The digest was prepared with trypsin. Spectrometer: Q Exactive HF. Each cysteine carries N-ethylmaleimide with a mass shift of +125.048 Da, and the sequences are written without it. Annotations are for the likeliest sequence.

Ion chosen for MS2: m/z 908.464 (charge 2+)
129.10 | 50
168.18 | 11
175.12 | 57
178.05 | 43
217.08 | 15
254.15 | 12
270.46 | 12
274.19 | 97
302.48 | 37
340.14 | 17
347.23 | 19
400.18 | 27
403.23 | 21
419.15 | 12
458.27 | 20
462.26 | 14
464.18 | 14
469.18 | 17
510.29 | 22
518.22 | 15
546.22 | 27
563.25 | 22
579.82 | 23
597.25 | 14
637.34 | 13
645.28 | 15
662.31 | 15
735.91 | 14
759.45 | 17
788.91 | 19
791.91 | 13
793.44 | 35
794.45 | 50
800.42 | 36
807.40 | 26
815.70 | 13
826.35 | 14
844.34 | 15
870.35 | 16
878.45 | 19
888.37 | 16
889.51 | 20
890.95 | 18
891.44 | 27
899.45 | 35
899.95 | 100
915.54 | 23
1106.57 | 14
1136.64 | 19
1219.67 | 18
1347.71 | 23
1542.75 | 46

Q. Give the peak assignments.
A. y1 at 175.12, y2 at 274.19, y3 at 403.23, y6 at 759.45, y7 at 915.54, y7^2 at 458.27, y9^2 at 579.82, y13^2 at 800.42, b2 at 217.08, b13 at 1542.75, y13-NH3^2 at 791.91, prec-H2O^2 at 899.45, prec-NH3^2 at 899.95

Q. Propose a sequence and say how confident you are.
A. SEIQAEQDRKVEEVR (prob. 99%)

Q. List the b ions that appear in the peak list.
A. b2 and b13.

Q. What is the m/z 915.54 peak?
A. The peak at m/z 915.54 is assigned to y7, which represents the last 7 residues (RKVEEVR), charge 1+.